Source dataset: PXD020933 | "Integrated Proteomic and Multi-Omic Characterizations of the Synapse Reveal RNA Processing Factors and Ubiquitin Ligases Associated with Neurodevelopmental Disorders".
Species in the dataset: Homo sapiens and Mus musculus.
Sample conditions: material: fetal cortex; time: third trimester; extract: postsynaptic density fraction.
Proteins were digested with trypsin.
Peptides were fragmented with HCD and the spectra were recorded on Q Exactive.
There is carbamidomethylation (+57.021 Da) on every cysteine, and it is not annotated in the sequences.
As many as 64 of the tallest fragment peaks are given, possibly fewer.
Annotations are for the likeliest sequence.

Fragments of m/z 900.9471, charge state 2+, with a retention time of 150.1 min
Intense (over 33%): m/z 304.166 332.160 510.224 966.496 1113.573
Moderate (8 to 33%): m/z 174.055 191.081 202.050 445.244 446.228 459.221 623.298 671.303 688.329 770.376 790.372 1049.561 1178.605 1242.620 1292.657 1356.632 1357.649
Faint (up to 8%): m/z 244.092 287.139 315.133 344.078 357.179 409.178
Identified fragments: y(3) at 409.178 | y(4) at 510.224 | y(5) at 623.298 | y(6) at 770.376 | y(8) at 966.496 | y(9) at 1113.573 | y(10) at 1242.620 | y(11) at 1356.632 | b(2) at 332.160 | b(3) at 445.244 | b(5) at 688.329 | b(9) at 1178.605 | y(4)-CH4SO at 446.228 | y(9)-CH4SO at 1049.561 | y(11)-CH4SO at 1292.657 | b(5)-NH3 at 671.303 | a(1) at 191.081 | a(2) at 304.166 | NE internal at 244.092 | LNE internal at 357.179
Peptide candidates:
#1 W[Dioxidation]LLNEFPVFITM[Oxidation]DK	90%
Molecular formula: C85H125N17O24S
Share of listed intensity explained: 85%
Bond coverage: 9 of 13
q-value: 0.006
Measured neutral mass: 1799.880 Da
Order taken from the database: W1-L2, P7-V8, M12-K14